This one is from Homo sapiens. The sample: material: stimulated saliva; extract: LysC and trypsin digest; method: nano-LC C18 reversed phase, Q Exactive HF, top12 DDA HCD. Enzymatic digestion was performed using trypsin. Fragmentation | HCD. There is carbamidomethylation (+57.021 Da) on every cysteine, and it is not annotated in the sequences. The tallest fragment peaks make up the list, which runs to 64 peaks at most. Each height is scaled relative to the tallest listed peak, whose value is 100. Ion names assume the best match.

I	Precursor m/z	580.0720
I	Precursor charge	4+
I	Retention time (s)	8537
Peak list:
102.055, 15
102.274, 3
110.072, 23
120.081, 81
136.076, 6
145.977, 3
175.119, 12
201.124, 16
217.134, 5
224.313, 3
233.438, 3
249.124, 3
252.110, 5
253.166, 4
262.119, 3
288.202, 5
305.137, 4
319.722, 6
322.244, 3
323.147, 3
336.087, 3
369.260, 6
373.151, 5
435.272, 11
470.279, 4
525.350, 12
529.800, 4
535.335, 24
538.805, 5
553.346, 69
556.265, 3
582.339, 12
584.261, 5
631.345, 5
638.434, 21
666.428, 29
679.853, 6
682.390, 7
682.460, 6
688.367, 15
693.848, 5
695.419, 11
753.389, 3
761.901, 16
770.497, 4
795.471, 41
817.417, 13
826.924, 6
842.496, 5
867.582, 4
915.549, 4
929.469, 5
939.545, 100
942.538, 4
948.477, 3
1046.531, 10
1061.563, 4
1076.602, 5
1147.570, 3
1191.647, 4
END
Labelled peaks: 102.055 -> imm(E); 110.072 -> imm(H); 120.081 -> imm(F); 175.119 -> y_1+; 201.124 -> int SI; 252.110 -> int NH; 253.166 -> b_2-NH3+; 262.119 -> int FN; 288.202 -> y_2+; 323.147 -> int ANH; 369.260 -> b_3+; 435.272 -> y_3+; 470.279 -> y_7++; 525.350 -> a_5+; 535.335 -> b_5-H2O+; 538.805 -> y_8++; 553.346 -> b_5+; 582.339 -> y_4+; 631.345 -> y_10++; 638.434 -> a_6+; 666.428 -> b_6+; 679.853 -> y_11-NH3++; 688.367 -> y_11++; 695.419 -> y_5+; 753.389 -> y_12-NH3++; 761.901 -> y_12++; 795.471 -> b_7+; 817.417 -> y_13-H2O++; 842.496 -> y_6+; 939.545 -> y_7+; 942.538 -> b_8+; 1076.602 -> y_8+
Sequences that fit:
1. IRVPSIEFNANHPFLFFIR (prob. 99%)
Elemental formula: C112H165N29O25
Theoretical neutral mass: 2316.2531 Da
Precursor error: +2.5 ppm
Bond coverage: 14 of 18
From protein: Serpin B10 (SERPINB10, P48595)
Location: 363-381
Measured neutral mass: 2316.259 Da
Residues the ladder does not order: I1-V3, P4-S5, A10-N11